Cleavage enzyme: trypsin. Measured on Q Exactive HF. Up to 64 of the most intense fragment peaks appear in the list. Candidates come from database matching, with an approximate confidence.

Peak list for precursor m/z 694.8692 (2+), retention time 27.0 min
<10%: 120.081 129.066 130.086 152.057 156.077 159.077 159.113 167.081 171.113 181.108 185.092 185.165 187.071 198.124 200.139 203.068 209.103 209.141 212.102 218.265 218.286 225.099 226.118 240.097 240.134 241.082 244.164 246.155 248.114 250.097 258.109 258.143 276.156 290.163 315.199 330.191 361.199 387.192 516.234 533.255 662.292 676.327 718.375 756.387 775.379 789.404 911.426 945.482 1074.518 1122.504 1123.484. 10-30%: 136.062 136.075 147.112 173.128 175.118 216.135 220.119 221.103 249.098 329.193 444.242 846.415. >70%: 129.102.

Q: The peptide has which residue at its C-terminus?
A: Lysine, K.

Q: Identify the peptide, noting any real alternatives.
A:
1. VSKEVALEQEEK (99%)

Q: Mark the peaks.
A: 147.112 -> y1 | 276.156 -> y2 | 533.255 -> y4 | 662.292 -> y5 | 775.379 -> y6 | 846.415 -> y7 | 945.482 -> y8 | 1074.518 -> y9 | 315.199 -> b3 | 444.242 -> b4 | 129.102 -> y1-H2O | 130.086 -> y1-NH3 | 258.143 -> y2-H2O | 387.192 -> y3-H2O | 516.234 -> y4-NH3 | 159.113 -> a2

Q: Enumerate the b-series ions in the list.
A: b3 and b4.

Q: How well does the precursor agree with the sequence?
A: +3.1 ppm, based on a calculated m/z of 694.8670.